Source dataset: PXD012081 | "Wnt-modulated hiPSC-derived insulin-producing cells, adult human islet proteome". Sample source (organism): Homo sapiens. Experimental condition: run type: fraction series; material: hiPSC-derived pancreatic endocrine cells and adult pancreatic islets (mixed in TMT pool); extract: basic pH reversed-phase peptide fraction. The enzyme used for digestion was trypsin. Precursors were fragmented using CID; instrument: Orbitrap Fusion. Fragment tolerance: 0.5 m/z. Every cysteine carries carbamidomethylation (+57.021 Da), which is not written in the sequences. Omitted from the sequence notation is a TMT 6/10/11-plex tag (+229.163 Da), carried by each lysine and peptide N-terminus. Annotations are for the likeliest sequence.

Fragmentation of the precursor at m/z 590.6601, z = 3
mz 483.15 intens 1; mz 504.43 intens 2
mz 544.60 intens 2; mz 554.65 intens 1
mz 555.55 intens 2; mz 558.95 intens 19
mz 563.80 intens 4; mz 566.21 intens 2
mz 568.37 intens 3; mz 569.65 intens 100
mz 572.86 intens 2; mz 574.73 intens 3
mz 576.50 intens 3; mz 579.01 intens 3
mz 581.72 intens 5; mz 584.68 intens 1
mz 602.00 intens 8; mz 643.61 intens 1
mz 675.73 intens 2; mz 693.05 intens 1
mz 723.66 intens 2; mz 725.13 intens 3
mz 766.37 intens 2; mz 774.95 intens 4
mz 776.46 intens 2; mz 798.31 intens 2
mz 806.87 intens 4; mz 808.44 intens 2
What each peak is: 568.37: y4, 602.00: b7 2+, 725.13: b9 2+ +M[Oxidation]V
Peptide: VKGTNEDM[Oxidation]VFR [good]
PTMs: oxidation on M8
Explained intensity: 8%
Bonds covered: 2 of 10
Source protein: EGF-like repeat and discoidin I-like domain-containing protein 3 (EDIL3, O43854)
Order not fixed by the main ion series: V1-D7, M8-V9, F10-R11